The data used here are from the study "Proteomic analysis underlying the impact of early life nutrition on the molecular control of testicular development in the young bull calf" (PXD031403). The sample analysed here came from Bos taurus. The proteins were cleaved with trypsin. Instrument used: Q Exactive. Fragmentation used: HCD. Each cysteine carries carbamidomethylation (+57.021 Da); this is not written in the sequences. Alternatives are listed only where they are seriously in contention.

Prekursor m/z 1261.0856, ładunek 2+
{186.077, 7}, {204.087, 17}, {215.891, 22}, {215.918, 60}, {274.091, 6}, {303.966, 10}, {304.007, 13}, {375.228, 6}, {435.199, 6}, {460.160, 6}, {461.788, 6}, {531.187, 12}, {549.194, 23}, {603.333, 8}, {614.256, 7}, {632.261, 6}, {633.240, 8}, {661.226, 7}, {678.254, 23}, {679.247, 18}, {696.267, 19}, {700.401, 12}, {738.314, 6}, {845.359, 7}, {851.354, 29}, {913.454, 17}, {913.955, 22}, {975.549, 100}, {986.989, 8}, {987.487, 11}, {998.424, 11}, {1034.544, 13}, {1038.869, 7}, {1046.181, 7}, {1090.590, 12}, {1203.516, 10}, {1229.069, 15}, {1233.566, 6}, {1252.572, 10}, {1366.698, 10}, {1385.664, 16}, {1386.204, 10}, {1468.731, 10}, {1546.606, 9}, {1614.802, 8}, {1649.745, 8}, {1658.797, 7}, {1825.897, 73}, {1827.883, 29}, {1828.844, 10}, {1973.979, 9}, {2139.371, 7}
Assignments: 375.228: y3+ | 603.333: y5+ | 975.549: y8+ | 1090.590: y9+ | 1366.698: y11+ | 1614.802: y13+ | 1825.897: y15+ | 913.454: y15++ | 986.989: y16++ | 549.194: b5+ | 696.267: b6+ | 1546.606: b13+ | 531.187: b5-H2O+ | 678.254: b6-H2O+ | 679.247: b6-NH3+ | 1252.572: p-NH3++ | 700.401: internal PKFEVV | 913.955: y15++ iso1 | 987.487: y16++ iso1
Interpretation: ADM(ox)NTFPNFTFEDPKFEVVEK
Confidence in the match: high, 90%
PTMs: oxidation on M3
Elemental formula: C115H165N25O37S
Monoisotopic mass: 2520.1519 Da
Precursor mass error: +1.9 ppm
Matched intensity: 50%
Cleavages seen: 8 of 20
Protein match: ATP synthase peripheral stalk subunit F6, mitochondrial (ATP5PF, P02721)
Location: 85-105
Measured neutral mass: 2520.157 Da
Residues the ladder does not order: A1-T5, P7-N8, F9-T10, F11-E12, P14-F16, E17-V18, V19-K21